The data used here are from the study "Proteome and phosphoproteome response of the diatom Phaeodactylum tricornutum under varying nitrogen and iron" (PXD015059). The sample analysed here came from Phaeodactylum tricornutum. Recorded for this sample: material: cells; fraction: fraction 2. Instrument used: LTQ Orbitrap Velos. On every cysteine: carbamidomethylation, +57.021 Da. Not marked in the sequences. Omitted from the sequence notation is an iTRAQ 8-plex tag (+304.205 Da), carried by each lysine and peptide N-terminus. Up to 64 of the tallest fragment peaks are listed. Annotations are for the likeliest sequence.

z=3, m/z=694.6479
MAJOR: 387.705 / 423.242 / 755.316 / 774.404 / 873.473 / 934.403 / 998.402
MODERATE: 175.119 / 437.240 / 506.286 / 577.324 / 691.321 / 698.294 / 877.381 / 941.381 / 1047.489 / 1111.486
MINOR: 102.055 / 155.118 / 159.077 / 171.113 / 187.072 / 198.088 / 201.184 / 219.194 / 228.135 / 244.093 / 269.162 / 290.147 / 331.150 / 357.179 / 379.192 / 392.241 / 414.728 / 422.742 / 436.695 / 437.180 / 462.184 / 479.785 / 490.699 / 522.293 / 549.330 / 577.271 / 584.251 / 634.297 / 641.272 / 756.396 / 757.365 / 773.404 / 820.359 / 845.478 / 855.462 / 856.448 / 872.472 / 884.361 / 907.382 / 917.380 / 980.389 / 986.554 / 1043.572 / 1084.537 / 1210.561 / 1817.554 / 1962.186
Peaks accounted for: 175.119: y1 | 290.147: y2 | 437.180: y3 | 584.251: y4 | 641.272: y5 | 698.294: y6 | 755.316: y7 | 884.361: y8 | 941.381: y9 | 998.402: y10 | 1111.486: y11 | 1210.561: y12 | 506.286: b2 | 577.324: b3 | 1084.537: b7 | 577.271: y5-CH4SO | 634.297: y6-CH4SO | 691.321: y7-CH4SO | 820.359: y8-CH4SO | 877.381: y9-CH4SO | 462.184: y9-H2O(2+) | 934.403: y10-CH4SO | 980.389: y10-H2O | 490.699: y10-H2O(2+) | 1047.489: y11-CH4SO | 774.404: b5-H3PO4 | 873.473: b6-H3PO4 | 986.554: b7-H3PO4 | 1043.572: b8-H3PO4 | 549.330: a3 | 159.077: internal GE-CO | 171.113: internal IG | 187.072: internal GE | 228.135: internal IGG | 244.093: internal GGE | 357.179: internal IGGE | 102.055: immonium E
ID: SNANT(ph)VIGGEGGGFM(ox)DR [very strong, 99%]
Chemical formula: C75[13C]7H133N25[15N]O33PS
Monoisotopic mass: 2080.9192 Da
Matched intensity: 70%
Cleavages seen: 14 of 16
Precursor neutral mass: 2080.922 Da